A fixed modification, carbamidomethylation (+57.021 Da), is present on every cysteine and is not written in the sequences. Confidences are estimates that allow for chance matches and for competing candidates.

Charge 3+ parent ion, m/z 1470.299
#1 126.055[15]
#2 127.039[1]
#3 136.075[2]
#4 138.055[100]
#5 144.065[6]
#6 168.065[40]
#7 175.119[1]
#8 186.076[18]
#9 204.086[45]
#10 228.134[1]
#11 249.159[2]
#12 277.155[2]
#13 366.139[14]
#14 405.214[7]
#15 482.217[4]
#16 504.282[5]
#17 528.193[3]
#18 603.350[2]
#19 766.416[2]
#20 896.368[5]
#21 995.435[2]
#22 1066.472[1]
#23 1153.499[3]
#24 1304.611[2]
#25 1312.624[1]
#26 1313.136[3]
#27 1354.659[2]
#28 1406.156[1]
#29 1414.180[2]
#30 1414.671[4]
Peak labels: none made
Putative peptide: none found

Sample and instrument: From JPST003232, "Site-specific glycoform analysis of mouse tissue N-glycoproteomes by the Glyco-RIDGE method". Species of origin: Mus musculus. Tissue proteins digested, glycopeptides enriched and desialylated (sialidase), optionally fractionated on ODS; analysed on monolithic column nanoLC with LTQ Orbitrap Velos, data-dependent HCD. Experimental condition: material: pancreas. Digestion was done with trypsin. The peptides were measured on LTQ Orbitrap Velos.